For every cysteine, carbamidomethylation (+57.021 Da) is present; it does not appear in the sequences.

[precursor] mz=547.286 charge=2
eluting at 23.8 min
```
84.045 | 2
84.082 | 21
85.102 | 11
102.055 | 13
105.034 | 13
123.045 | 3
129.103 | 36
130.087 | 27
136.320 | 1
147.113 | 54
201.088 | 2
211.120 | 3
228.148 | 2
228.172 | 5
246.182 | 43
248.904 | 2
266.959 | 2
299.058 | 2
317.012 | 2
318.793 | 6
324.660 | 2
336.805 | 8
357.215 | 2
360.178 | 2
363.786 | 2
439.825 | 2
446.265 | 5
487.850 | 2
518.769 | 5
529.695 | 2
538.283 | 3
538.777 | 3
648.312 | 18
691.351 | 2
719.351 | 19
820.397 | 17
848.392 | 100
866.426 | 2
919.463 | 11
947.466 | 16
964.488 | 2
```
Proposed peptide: ARQYEAEVK
Posterior probability: 98%
PTMs: none
Formula: C47H76N14O16
Calculated monoisotopic mass: 1092.5564 Da
Bond coverage: 5 of 8
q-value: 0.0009
Observed mass: 1092.557 Da
What each peak is:
84.045,imm E-18
84.082,imm K-17
102.055,imm E
129.103,y1-18
130.087,y1-17
147.113,y1
201.088,internal EA
211.120,b2-17
228.148,b2
228.172,y2-18
246.182,y2
324.660,b5(2+)
357.215,y3-18
360.178,b6(2+)
446.265,y4
538.283,parent-18(2+)
538.777,parent-17(2+)
648.312,b5
691.351,a6
719.351,b6
820.397,a7
848.392,b7
866.426,y7
919.463,a8
947.466,b8

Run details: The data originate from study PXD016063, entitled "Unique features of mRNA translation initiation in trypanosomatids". Species listed for the study: Leishmania tarentolae and Trypanosoma cruzi strain CL Brener. The study determines the cryo-EM structure of the 43S pre-initiation complex from Trypanosoma cruzi and compares features with mammals. Mass spectrometry identified the protein composition of purified initiation complexes, including a kinetoplastid-specific DDX60-like helicase. Proteins were digested with trypsin. The spectra were recorded on Q Exactive.